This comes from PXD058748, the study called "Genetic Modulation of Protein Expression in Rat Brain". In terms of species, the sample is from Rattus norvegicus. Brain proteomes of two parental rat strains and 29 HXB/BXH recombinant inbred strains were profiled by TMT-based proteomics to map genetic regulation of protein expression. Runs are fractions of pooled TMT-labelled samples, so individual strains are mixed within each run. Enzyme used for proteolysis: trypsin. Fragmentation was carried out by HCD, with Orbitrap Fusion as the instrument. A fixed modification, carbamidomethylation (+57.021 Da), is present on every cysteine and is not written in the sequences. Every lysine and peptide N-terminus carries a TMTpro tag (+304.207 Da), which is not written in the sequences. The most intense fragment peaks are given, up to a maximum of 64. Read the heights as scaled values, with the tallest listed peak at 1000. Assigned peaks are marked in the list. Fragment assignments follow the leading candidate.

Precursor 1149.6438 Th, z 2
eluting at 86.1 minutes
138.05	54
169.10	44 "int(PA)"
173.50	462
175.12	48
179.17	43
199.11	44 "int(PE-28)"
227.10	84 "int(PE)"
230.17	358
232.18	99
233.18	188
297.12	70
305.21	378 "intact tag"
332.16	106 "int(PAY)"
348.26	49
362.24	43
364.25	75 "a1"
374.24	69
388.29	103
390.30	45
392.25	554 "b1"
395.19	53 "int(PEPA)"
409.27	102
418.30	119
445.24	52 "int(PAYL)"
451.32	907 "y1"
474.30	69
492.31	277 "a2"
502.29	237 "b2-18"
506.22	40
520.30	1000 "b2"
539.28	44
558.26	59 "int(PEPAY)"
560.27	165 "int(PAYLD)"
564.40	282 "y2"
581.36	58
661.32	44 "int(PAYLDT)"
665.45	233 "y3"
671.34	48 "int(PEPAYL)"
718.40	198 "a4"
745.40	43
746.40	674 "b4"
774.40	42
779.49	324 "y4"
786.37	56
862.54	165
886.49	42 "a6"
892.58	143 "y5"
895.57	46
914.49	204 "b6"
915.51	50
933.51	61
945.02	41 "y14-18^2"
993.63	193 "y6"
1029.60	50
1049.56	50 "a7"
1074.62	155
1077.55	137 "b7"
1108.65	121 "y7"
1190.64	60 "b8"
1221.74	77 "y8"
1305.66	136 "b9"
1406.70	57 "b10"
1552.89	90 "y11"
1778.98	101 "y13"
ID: SQPEPAYLDTLNTLK
Confidence: very high
Modifications: only the fixed ones
Formula: C91[13C]14H170N20[15N]4O32
Monoisotopic mass: 2297.2764 Da
Error: -1.5 ppm
Backbone bonds with an ion: 12 of 14
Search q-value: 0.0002
From protein: Utrophin (Utrn, G3V7L1)
Taxon: Rattus norvegicus
Observed mass: 2297.273 Da